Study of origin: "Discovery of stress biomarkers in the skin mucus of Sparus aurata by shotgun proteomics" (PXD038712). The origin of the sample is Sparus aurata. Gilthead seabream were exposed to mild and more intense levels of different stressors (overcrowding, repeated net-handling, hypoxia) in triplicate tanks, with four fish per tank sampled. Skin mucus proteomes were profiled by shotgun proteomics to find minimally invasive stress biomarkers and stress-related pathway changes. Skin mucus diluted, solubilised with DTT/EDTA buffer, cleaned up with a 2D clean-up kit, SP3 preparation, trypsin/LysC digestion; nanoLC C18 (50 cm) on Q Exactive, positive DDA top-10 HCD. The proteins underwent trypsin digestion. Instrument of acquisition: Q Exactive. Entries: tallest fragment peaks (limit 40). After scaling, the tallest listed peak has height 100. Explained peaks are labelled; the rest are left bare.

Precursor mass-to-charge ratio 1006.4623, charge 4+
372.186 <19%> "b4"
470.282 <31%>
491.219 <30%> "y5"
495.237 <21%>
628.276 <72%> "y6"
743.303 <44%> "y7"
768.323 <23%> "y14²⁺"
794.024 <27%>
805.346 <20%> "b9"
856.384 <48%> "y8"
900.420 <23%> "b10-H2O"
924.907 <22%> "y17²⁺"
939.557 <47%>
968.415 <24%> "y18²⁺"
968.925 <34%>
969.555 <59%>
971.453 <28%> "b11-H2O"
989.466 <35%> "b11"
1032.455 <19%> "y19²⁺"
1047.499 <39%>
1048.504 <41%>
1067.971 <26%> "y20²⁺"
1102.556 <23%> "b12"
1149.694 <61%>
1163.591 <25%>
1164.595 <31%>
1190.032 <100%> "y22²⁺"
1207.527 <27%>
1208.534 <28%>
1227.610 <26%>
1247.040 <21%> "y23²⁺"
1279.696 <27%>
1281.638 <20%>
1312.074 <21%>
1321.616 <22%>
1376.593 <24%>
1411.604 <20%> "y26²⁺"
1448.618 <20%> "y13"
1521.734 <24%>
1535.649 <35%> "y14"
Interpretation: VSNASGGMTIALVAEENPFAQSALESGDC[Carbamidomethyl]FILDHGSDGR (prob. 90%)
Mods: carbamidomethylation on C29
Monoisotopic mass: 4021.8422 Da
Protein match: Gelsolin (GSN, A0A671YZN2)
Location: 292-330
Organism: Sparus aurata